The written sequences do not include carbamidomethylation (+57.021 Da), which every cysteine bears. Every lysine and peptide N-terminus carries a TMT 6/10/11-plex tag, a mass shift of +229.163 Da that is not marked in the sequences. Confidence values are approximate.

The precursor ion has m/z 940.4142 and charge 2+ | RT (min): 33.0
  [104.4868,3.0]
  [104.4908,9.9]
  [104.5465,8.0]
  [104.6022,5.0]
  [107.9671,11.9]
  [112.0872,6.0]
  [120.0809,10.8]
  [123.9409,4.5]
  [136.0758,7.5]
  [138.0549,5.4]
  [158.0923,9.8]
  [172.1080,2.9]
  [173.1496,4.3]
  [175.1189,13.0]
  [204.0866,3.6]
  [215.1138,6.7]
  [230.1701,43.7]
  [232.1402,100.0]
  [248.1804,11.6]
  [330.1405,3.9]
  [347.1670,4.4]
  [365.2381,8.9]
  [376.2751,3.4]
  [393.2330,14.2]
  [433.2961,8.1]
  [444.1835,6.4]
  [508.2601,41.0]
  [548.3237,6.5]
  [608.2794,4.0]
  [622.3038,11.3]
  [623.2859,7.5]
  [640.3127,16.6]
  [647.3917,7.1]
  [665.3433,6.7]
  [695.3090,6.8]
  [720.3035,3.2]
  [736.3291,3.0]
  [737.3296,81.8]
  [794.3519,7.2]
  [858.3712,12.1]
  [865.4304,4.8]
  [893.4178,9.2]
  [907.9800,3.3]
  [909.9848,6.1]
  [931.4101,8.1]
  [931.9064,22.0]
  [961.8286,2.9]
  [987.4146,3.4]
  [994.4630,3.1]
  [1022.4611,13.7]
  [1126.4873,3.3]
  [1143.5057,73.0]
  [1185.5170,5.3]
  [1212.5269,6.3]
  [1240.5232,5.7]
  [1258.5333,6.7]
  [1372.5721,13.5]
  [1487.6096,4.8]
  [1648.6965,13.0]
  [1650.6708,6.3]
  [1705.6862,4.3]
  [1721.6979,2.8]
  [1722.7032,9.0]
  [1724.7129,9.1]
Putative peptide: YDNN[+0.9840]GVEYSFNDGR
Match confidence: very high, 99%
Alternative assignments: none found
Mods: deamidation on N4
Molecular formula: C78[13C]4H115N20[15N]O30
Theoretical neutral mass: 1878.8223 Da
Precursor error: -4.5 ppm
From protein: Hemocyanin subunit 6 (K4EJG5)
Protein positions: 521-534
Measured neutral mass: 1878.814 Da
Order not fixed by the main ion series: F10-N11
Matched peaks: 112.0872 -> immonium R-NH3, 120.0809 -> immonium F, 136.0758 -> immonium Y, 158.0923 -> y1-NH3, 175.1189 -> y1, 215.1138 -> y2-NH3, 230.1701 -> cleaved tag, 232.1402 -> y2, 330.1405 -> y3-NH3, 347.1670 -> y3, 365.2381 -> a1, 393.2330 -> b1, 444.1835 -> y4-NH3, 508.2601 -> b2, 608.2794 -> y5, 622.3038 -> b3, 695.3090 -> y6, 720.3035 -> b4-NH3, 737.3296 -> b4, 794.3519 -> b5, 858.3712 -> y7, 865.4304 -> a6, 893.4178 -> b6, 931.4101 -> prec-H2O++, 931.9064 -> prec-NH3++, 987.4146 -> y8, 994.4630 -> a7, 1022.4611 -> b7, 1126.4873 -> y10-NH3, 1143.5057 -> y10, 1185.5170 -> b8, 1240.5232 -> y11-H2O, 1258.5333 -> y11, 1372.5721 -> y12, 1487.6096 -> y13, 1648.6965 -> b12

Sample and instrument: The sample material stems from Eriocheir sinensis. The sample: material: androgenic gland. Proteolysis: trypsin. Peptides were fragmented with HCD and the spectra were recorded on Q Exactive HF.